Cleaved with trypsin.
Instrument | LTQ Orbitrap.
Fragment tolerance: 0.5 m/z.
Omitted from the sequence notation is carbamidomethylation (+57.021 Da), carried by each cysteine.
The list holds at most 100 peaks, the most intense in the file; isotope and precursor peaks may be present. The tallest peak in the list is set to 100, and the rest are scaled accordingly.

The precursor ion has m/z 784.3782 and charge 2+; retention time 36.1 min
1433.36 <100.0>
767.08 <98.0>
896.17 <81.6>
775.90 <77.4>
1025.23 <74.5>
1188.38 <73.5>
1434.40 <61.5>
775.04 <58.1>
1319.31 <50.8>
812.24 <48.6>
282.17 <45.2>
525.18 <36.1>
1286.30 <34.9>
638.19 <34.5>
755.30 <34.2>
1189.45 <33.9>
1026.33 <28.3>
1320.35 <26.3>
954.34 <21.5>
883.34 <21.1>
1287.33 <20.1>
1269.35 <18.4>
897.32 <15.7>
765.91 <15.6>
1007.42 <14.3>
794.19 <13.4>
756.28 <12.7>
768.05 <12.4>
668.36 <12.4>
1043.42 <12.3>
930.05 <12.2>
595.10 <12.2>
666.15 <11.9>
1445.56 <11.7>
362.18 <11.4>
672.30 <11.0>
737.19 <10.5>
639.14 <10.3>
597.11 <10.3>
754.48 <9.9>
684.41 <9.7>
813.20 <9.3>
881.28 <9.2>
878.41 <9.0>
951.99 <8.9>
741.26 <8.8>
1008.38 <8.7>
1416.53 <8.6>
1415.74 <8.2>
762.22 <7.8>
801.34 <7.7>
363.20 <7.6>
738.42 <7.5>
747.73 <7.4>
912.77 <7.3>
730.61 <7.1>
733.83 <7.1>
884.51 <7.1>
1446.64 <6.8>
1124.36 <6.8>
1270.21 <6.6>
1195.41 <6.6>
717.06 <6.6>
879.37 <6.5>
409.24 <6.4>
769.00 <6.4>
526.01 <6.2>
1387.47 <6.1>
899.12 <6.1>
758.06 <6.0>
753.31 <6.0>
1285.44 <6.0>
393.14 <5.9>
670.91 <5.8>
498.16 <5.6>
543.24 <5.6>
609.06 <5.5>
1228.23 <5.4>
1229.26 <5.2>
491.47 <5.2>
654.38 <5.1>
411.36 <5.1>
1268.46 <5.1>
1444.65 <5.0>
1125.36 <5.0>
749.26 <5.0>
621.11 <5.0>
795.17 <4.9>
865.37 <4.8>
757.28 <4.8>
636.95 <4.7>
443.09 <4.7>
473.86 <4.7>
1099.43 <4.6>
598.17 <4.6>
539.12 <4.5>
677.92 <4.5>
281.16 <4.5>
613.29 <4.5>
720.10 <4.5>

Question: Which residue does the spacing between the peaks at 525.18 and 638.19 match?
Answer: The gap amounts to 113.01; the matching residue is leucine or isoleucine (L/I) at residue mass 113.08.

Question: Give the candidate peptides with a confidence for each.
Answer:
#1 K[+6.0201]NMYEEEINETR[+6.0201] | high, 99%

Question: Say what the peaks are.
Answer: 282.17: y2, 525.18: y4, 621.11: y5-NH3, 638.19: y5, 639.14: y5 M+1, 672.30: b5, 717.06: y11 2+, 749.26: y6-H2O, 767.08: y6, 768.05: y6 M+1, 775.04: p-H2O 2+, 896.17: y7, 897.32: y7 M+1, 930.05: b7, 1025.23: y8, 1026.33: y8 M+1, 1043.42: b8, 1188.38: y9, 1189.45: y9 M+1, 1268.46: b10-H2O, 1269.35: b10-NH3, 1270.21: b10-NH3 M+1, 1286.30: b10, 1287.33: b10 M+1, 1319.31: y10, 1320.35: y10 M+1, 1387.47: b11, 1433.36: y11, 1434.40: y11 M+1

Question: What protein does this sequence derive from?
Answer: Lamin-B1 (Lmnb1, P14733), residues 210 to 221.

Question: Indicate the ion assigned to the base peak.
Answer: For m/z 1433.36, the assignment is y11: the last 11 residues (NMYEEEINETR), charge 1+.

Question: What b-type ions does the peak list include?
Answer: b5, b7, b8, b10 and b11.

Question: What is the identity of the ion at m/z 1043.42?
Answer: m/z 1043.42 represents b8, namely the first 8 residues (KNMYEEEI), charge 1+.